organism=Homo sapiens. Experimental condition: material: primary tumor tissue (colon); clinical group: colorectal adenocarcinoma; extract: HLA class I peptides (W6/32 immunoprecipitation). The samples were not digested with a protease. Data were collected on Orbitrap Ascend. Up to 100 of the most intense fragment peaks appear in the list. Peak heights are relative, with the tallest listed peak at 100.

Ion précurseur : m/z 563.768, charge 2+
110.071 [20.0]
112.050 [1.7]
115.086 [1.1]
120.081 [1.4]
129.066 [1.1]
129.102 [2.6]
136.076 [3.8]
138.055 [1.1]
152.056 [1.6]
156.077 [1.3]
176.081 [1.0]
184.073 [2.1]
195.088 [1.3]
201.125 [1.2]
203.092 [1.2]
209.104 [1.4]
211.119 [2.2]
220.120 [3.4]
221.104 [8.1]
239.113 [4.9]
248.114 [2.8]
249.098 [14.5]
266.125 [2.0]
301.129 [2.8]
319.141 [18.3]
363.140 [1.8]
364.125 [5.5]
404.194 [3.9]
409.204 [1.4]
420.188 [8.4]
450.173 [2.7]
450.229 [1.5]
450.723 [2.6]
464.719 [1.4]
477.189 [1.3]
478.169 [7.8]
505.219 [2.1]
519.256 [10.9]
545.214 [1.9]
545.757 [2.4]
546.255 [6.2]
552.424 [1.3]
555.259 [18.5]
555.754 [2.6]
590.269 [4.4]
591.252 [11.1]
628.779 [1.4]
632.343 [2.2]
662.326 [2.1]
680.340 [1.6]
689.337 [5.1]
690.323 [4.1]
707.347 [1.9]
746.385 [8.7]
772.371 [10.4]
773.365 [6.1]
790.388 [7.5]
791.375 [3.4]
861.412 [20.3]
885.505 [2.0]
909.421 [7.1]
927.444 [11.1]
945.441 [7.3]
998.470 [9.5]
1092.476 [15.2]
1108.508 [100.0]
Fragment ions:
- 319.141: y2
- 420.188: y3
- 519.256: y4
- 632.343: y5
- 746.385: y6
- 861.412: y7
- 998.470: y8
- 266.125: b2
- 707.347: b6
- 301.129: y2-H2O
- 248.114: b2-H2O
- 249.098: b2-NH3
- 363.140: b3-H2O
- 364.125: b3-NH3
- 477.189: b4-H2O
- 478.169: b4-NH3
- 590.269: b5-H2O
- 591.252: b5-NH3
- 689.337: b6-H2O
- 690.323: b6-NH3
- 790.388: b7-H2O
- 791.375: b7-NH3
- 927.444: b8-H2O
- 464.719: b8-NH3++
- 555.259: parent-NH3++
- 201.125: int VT
- 211.119: int TH-CO
- 221.104: int TH-H2O
- 239.113: int TH
- 110.071: Imm-H
- 136.076: Imm-Y
Suggested sequence: QHDNIVTHY
P(correct): 99%
Modified residues: none | Chemical formula: C49H71N15O16 | Theoretical neutral mass: 1125.5203 Da | Share of listed intensity explained: 53% | Cleavages seen: 7 of 8 | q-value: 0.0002 | Species: Homo sapiens | Measured neutral mass: 1125.521 Da